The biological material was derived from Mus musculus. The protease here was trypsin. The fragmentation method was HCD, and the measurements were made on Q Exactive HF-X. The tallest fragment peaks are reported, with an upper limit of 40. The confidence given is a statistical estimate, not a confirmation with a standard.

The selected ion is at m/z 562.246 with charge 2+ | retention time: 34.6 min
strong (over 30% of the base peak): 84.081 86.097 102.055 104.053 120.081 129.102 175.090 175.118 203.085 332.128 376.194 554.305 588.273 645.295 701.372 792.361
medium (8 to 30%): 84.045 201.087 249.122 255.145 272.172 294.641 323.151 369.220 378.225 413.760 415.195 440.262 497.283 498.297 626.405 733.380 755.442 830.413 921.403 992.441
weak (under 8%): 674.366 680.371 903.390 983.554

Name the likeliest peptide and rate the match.
1) MAEFGPDSGGR - 99%

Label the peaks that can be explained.
84.05 [imm. E-H2O]; 102.06 [imm. E]; 104.05 [imm. M]; 120.08 [imm. F]; 175.09 [a_2]; 175.12 [y_1]; 201.09 [int. AE]; 203.09 [b_2]; 294.64 [y_6++]; 323.15 [y_7++]; 332.13 [b_3]; 376.19 [y_4]; 588.27 [y_6]; 645.30 [y_7]; 792.36 [y_8]; 903.39 [y_9-H2O]; 921.40 [y_9]; 992.44 [y_10]
Probable co-eluting peptide: LIRDKEVEFGGPAPR [z=3] - 272.17 [y_2]; 440.26 [y_4]; 497.28 [y_5]; 554.31 [y_6]; 701.37 [y_7]; 755.44 [b_6]; 830.41 [y_8]; 983.55 [b_8]